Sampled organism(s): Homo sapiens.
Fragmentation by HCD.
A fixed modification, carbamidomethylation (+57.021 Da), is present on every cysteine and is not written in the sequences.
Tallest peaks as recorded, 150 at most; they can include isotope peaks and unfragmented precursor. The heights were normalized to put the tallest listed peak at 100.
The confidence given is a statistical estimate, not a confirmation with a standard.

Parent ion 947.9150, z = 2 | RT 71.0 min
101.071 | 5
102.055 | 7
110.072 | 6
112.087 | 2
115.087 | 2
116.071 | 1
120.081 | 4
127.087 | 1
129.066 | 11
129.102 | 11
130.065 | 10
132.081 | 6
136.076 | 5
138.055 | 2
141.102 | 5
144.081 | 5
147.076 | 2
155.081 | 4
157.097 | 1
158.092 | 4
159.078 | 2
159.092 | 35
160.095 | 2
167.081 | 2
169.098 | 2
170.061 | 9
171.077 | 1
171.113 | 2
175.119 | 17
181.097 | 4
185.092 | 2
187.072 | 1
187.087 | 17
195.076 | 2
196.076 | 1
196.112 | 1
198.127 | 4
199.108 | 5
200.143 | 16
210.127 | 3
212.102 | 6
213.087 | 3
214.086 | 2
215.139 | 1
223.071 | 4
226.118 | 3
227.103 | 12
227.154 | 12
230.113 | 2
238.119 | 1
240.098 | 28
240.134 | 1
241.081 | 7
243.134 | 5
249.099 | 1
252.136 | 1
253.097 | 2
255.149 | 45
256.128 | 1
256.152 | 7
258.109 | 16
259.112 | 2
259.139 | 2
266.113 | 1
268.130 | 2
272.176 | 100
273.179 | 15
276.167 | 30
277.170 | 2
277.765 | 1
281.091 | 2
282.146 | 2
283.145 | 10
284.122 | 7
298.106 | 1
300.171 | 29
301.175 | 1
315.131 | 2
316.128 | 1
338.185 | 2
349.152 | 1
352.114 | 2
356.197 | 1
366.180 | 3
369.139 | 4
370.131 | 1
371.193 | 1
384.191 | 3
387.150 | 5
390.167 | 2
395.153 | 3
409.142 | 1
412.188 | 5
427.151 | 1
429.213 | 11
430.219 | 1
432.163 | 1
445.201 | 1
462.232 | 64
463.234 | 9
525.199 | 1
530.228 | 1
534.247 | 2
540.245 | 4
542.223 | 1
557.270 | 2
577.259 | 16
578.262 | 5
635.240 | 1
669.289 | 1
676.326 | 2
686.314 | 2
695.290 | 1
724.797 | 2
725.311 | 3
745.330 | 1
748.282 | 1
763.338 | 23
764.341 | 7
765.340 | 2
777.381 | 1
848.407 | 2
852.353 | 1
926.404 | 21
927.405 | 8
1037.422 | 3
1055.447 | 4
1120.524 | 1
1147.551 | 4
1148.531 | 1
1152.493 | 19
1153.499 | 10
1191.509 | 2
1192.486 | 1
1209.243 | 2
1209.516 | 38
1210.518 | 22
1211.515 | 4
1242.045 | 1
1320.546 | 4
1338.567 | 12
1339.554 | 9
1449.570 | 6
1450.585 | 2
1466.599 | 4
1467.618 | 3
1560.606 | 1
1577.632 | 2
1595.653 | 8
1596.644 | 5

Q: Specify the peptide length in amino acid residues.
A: Peptide length = 15 residues.

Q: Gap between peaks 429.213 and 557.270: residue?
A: Here the gap is 128.057, a match for glutamine (Q) with its residue mass of 128.059.

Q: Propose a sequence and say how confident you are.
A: WIEQEGPEYWDGETR
How sure: confident
Not ruled out: -

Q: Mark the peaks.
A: 101.071 imm. Q | 102.055 imm. E | 112.087 imm. R-NH3 | 127.087 internal-GP-CO | 136.076 imm. Y | 155.081 internal-GP | 158.092 y1-NH3+ | 159.078 internal-EG-CO | 159.092 imm. W | 160.095 imm. W iso1 | 175.119 y1+ | 187.072 internal-EG | 199.108 internal-PE-CO | 215.139 internal-IE-CO | 227.103 internal-PE | 230.113 internal-EQ-CO | 240.098 internal-EQ-H2O | 243.134 internal-IE | 258.109 internal-EQ | 259.112 internal-EQ iso1 | 259.139 y2-NH3+ | 266.113 internal-EGP-H2O | 272.176 a2+ | 273.179 a2+ iso1 | 276.167 y2+ | 277.170 y2+ iso1 | 284.122 internal-EGP | 300.171 b2+ | 301.175 b2+ iso1 | 315.131 internal-QEG | 369.139 internal-EQE-H2O | 371.193 internal-IEQ | 387.150 internal-EQE | 390.167 internal-PEY | 429.213 b3+ | 430.219 b3+ iso1 | 445.201 y4-NH3+ | 462.232 y4+ | 463.234 y4+ iso1 | 540.245 b4-NH3+ | 557.270 b4+ | 577.259 y5+ | 578.262 y5+ iso1 | 669.289 b5-NH3+ | 686.314 b5+ | 745.330 y6-H2O+ | 763.338 y6+ | 764.341 y6+ iso1 | 765.340 y6+ iso2 | 926.404 y7+ | 927.405 y7+ iso1 | 1037.422 y8-H2O+ | 1055.447 y8+ | 1152.493 y9+ | 1153.499 y9+ iso1 | 1191.509 y10-H2O+ | 1192.486 y10-NH3+ | 1209.516 y10+ | 1210.518 y10+ iso1 | 1211.515 y10+ iso2 | 1320.546 y11-H2O+ | 1338.567 y11+ | 1595.653 y13+ | 1596.644 y13+ iso1

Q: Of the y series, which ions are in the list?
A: y1, y2, y4, y5, y6, y7, y8, y9, y10, y11 and y13.

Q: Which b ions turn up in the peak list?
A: b2, b3, b4 and b5.

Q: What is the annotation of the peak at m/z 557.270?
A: You are looking at b4+ at m/z 557.270, which corresponds to the first 4 residues (WIEQ), charge 1+.

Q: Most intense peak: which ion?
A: At m/z 272.176: a2+, corresponding to the first 2 residues (WI), charge 1+, minus CO.